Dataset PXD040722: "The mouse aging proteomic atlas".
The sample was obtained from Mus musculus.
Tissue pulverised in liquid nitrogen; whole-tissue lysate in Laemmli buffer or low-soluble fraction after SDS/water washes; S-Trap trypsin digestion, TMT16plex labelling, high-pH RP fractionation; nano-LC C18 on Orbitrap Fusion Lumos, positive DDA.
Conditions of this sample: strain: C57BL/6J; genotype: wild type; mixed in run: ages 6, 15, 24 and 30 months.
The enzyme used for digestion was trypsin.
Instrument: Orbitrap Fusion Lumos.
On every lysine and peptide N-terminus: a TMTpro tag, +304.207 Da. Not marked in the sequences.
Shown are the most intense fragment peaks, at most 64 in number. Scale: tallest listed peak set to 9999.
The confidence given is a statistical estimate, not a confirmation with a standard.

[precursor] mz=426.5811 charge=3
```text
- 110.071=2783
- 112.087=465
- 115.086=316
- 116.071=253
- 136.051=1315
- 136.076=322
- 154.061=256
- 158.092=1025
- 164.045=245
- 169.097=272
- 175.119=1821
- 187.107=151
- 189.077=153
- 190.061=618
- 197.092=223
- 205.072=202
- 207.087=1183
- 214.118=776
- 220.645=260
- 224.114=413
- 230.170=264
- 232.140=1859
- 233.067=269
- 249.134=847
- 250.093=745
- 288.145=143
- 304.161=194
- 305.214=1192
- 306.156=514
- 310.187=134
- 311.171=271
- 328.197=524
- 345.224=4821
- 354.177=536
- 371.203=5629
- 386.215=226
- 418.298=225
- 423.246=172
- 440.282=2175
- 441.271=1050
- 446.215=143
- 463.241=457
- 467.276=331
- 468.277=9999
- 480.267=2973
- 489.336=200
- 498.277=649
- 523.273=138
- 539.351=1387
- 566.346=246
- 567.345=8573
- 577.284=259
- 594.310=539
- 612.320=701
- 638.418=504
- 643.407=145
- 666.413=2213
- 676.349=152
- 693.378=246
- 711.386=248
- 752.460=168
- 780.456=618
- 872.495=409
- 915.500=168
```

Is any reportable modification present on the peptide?
Affirmative: oxidation on H5.

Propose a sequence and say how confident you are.
YVVNH[Oxidation]LGR, probability 0.90

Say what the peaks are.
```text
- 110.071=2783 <imm H>
- 112.087=465 <imm R-17>
- 115.086=316 <?>
- 116.071=253 <?>
- 136.051=1315 <?>
- 136.076=322 <imm Y>
- 154.061=256 <?>
- 158.092=1025 <y1-17>
- 164.045=245 <?>
- 169.097=272 <?>
- 175.119=1821 <y1>
- 187.107=151 <?>
- 189.077=153 <?>
- 190.061=618 <?>
- 197.092=223 <?>
- 205.072=202 <?>
- 207.087=1183 <?>
- 214.118=776 <internal-VN>
- 220.645=260 <?>
- 224.114=413 <?>
- 230.170=264 <?>
- 232.140=1859 <y2>
- 233.067=269 <?>
- 249.134=847 <?>
- 250.093=745 <?>
- 288.145=143 <?>
- 304.161=194 <?>
- 305.214=1192 <whole tag>
- 306.156=514 <?>
- 310.187=134 <?>
- 311.171=271 <?>
- 328.197=524 <y3-17>
- 345.224=4821 <y3>
- 354.177=536 <?>
- 371.203=5629 <?>
- 386.215=226 <?>
- 418.298=225 <?>
- 423.246=172 <?>
- 440.282=2175 <a1>
- 441.271=1050 <?>
- 446.215=143 <?>
- 463.241=457 <?>
- 467.276=331 <?>
- 468.277=9999 <b1>
- 480.267=2973 <y4-18>
- 489.336=200 <?>
- 498.277=649 <y4>
- 523.273=138 <?>
- 539.351=1387 <a2>
- 566.346=246 <?>
- 567.345=8573 <b2>
- 577.284=259 <?>
- 594.310=539 <?>
- 612.320=701 <y5>
- 638.418=504 <a3>
- 643.407=145 <?>
- 666.413=2213 <b3>
- 676.349=152 <?>
- 693.378=246 <?>
- 711.386=248 <y6>
- 752.460=168 <a4>
- 780.456=618 <b4>
- 872.495=409 <?>
- 915.500=168 <b5-18>
```

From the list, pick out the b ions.
b1, b2, b3 and b4.

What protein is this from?
NADH dehydrogenase [ubiquinone] 1 alpha subcomplex subunit 9, mitochondrial (Ndufa9, Q9DC69), residues 68 to 75.

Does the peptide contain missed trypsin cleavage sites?
The peptide contains none.

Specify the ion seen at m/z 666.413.
Assignment for m/z 666.413: b3, i.e. the first 3 residues (YVV), charge 1+.